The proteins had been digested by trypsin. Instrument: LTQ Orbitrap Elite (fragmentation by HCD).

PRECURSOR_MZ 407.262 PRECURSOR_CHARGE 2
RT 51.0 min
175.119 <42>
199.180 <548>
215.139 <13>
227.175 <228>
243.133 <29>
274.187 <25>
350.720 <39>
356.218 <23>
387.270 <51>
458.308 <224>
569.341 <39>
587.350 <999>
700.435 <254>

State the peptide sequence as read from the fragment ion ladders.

Taking the precursor at m/z 407.262 with its charge of 2+, we get a neutral mass of 812.509 Da.

y series | from C-terminus | start H2O + H+ (19.018):
y1 175.119: +156.101 = R
y2 274.187: +99.068 = V
y3 387.270: +113.083 = L/I
y4 458.308: +71.038 = A
y5 587.350: +129.042 = E
y6 700.435: +113.085 = L/I
Subtract the last y ion from the whole peptide (MH+): 113.08 = L/I

We read the b series from the N-terminus, starting from a proton (1.007):
b2 227.175: +226.168 = tentatively L/I + L/I
b3 356.218: +129.043 = E

The assignment is LLEALVR, and calculation gives its mass as 812.512 Da. The mass differences alone cannot distinguish L from I.

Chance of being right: 0.99
Fragment assignments: 175.119 -> y1 | 199.180 -> a2 | 215.139 -> internal-LE-28 | 227.175 -> b2 | 243.133 -> internal-LE | 274.187 -> y2 | 350.720 -> y6^2 | 356.218 -> b3 | 387.270 -> y3 | 458.308 -> y4 | 569.341 -> y5-18 | 587.350 -> y5 | 700.435 -> y6